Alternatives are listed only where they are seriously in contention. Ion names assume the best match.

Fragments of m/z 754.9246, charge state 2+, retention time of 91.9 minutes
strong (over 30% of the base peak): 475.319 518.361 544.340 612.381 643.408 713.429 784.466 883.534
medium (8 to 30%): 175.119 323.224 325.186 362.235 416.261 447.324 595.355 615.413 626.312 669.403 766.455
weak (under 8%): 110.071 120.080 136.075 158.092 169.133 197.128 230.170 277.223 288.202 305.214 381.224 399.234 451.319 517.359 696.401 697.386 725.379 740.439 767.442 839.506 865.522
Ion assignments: 175.119 is y1+ +R, 288.202 is y2+ +L, 416.261 is y3+ +Q, 612.381 is y5+ +PV, 713.429 is y6+ +T, 784.466 is y7+ +A, 883.534 is y8+ +V, 362.235 is b1+ +(+304.21)-G, 475.319 is b2+ +L, 626.312 is b3+ +C(+47.98), 725.379 is b4+ +V, 158.092 is y1-NH3+, 399.234 is y3-NH3+, 595.355 is y5-NH3+, 696.401 is y6-NH3+, 766.455 is y7-H2O+, 767.442 is y7-NH3+, 865.522 is y8-H2O+, 447.324 is a2+, 697.386 is a4+, 169.133 is internal-PV-CO, 197.128 is internal-PV, 325.186 is internal-PVQ, 305.214 is whole tag
Call: (+304.21)-GLC(+47.98)VATPVQLR
ID confidence: 0.90
Close rivals: nothing close
PTMs: a TMTpro tag on the N-terminus and trioxidation on C3
Chemical formula: C58[13C]7H114N16[15N]2O20S
Calculated mass: 1507.8353 Da
Cleavages seen: 9 of 10

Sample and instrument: The sample originates from Homo sapiens. Cleavage enzyme: trypsin. Instrument and fragmentation method: Orbitrap Exploris 480, HCD.